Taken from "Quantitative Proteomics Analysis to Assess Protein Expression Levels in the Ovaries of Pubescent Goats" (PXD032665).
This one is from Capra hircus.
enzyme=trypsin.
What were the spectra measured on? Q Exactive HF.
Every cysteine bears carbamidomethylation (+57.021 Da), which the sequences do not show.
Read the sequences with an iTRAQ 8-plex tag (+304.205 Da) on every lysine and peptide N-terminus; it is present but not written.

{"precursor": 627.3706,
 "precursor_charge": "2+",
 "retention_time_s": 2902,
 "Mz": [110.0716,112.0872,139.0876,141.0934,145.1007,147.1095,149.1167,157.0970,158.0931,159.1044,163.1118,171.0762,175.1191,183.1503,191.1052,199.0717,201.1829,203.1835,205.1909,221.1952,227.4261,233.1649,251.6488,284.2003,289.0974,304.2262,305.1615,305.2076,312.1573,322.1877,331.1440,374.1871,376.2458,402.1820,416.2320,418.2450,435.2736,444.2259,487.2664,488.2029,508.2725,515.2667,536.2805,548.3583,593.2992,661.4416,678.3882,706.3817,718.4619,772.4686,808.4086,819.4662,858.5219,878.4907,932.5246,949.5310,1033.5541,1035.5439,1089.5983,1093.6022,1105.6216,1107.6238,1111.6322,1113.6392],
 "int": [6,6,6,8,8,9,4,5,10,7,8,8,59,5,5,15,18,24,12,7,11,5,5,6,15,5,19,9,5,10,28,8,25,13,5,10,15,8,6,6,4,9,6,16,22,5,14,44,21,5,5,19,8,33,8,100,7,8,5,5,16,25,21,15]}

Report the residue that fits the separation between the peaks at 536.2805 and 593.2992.
Gap 57.0187: glycine (G), residue mass 57.0215.

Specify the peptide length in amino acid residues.
Residues: 8.

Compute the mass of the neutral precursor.
It comes to 1252.727 Da, via (m/z − 1.00728) × 2.

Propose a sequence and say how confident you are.
ACGLIIFR
Confidence: almost certain

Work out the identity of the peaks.
y1+	175.1191
y2+	322.1877
y3+	435.2736
y4+	548.3583
y5+	661.4416
y6+	718.4619
y7+	878.4907
b1+	376.2458
b2+	536.2805
b3+	593.2992
b4+	706.3817
b5+	819.4662
y1-NH3+	158.0931
y2-NH3+	305.1615
y3-NH3+	418.2450
a4+	678.3882
int CGL	331.1440
int CGLI	444.2259
Imm-R-NH3	112.0872

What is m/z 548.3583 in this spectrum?
The signal at m/z 548.3583 is annotated y4+: the last 4 residues (IIFR), charge 1+.

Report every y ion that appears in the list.
y1, y2, y3, y4, y5, y6 and y7.

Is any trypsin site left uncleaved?
Zero missed sites.